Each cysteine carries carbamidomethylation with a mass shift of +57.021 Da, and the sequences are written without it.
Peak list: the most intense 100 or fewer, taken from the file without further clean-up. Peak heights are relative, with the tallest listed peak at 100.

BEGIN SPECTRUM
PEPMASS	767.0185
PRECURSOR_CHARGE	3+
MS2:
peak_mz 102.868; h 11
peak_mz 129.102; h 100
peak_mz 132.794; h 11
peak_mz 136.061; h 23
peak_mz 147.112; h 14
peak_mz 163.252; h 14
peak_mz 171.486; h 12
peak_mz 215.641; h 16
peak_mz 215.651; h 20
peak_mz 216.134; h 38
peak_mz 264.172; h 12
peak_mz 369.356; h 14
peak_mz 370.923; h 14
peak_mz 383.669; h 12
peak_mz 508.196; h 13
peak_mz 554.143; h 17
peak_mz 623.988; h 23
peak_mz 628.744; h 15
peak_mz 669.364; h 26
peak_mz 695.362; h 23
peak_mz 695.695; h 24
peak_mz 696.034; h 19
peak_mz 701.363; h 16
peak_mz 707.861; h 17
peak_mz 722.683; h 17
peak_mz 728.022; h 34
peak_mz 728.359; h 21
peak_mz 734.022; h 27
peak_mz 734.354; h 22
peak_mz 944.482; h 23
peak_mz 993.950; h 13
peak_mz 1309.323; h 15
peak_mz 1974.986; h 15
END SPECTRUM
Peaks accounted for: no ion series assigned
Peptide call: unidentified
Precursor neutral mass: 2298.034 Da

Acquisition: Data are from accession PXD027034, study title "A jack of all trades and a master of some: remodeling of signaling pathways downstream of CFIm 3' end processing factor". The sample originates from Homo sapiens. Note that the instrument was Q Exactive HF.